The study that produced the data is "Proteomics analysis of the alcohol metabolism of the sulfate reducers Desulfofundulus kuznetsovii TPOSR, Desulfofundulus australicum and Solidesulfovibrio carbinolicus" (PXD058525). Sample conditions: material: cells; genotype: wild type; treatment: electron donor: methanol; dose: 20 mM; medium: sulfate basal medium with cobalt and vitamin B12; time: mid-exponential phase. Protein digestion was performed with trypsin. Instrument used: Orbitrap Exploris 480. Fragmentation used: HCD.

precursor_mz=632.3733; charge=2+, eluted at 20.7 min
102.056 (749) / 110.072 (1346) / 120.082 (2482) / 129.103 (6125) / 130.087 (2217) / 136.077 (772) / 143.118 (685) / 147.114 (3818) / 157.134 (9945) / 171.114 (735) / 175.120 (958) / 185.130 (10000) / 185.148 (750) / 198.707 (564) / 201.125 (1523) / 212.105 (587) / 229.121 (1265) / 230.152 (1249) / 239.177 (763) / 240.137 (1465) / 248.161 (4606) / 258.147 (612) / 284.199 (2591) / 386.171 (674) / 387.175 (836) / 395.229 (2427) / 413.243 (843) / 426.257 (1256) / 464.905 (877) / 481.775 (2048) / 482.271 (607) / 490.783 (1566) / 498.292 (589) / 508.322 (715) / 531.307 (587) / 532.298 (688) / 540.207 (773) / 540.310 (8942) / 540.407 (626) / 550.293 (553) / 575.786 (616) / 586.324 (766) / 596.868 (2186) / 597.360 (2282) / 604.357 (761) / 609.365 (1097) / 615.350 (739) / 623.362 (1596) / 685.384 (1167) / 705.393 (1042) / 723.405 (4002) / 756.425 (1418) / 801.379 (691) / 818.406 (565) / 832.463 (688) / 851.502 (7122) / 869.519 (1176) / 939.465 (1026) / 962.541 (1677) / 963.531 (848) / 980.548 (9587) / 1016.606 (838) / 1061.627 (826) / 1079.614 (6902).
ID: ALVEKNTLFTK - very strong, 99%
Modified residues: none; Chemical formula: C58H98N14O17; Calculated monoisotopic mass: 1262.7234 Da; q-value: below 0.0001; Source protein: Adenylosuccinate synthetase (purA, A0A4P6HPE7); Order not fixed by the main ion series: A1-L2
Fragment ions:
102.056 (749) [Imm-E] / 110.072 (1346) [?] / 120.082 (2482) [Imm-F] / 129.103 (6125) [y1-H2O] / 130.087 (2217) [y1-NH3] / 136.077 (772) [?] / 143.118 (685) [?] / 147.114 (3818) [y1] / 157.134 (9945) [a2] / 171.114 (735) [?] / 175.120 (958) [?] / 185.130 (10000) [b2] / 185.148 (750) [?] / 198.707 (564) [?] / 201.125 (1523) [int(VE-CO)] / 212.105 (587) [?] / 229.121 (1265) [int(VE)] / 230.152 (1249) [y2-H2O] / 239.177 (763) [?] / 240.137 (1465) [int(EK-H2O)] / 248.161 (4606) [y2] / 258.147 (612) [int(EK)] / 284.199 (2591) [b3] / 386.171 (674) [?] / 387.175 (836) [?] / 395.229 (2427) [y3] / 413.243 (843) [b4] / 426.257 (1256) [y7 2+] / 464.905 (877) [?] / 481.775 (2048) [y8-H2O 2+] / 482.271 (607) [y8-NH3 2+] / 490.783 (1566) [y8 2+] / 498.292 (589) [?] / 508.322 (715) [y4] / 531.307 (587) [y9-H2O 2+] / 532.298 (688) [?] / 540.207 (773) [?] / 540.310 (8942) [y9 2+] / 540.407 (626) [?] / 550.293 (553) [?] / 575.786 (616) [?] / 586.324 (766) [?] / 596.868 (2186) [?] / 597.360 (2282) [?] / 604.357 (761) [?] / 609.365 (1097) [y5] / 615.350 (739) [?] / 623.362 (1596) [parent-H2O 2+] / 685.384 (1167) [?] / 705.393 (1042) [y6-H2O] / 723.405 (4002) [y6] / 756.425 (1418) [b7] / 801.379 (691) [?] / 818.406 (565) [?] / 832.463 (688) [?] / 851.502 (7122) [y7] / 869.519 (1176) [b8] / 939.465 (1026) [?] / 962.541 (1677) [y8-H2O] / 963.531 (848) [y8-NH3] / 980.548 (9587) [y8] / 1016.606 (838) [?] / 1061.627 (826) [?] / 1079.614 (6902) [y9].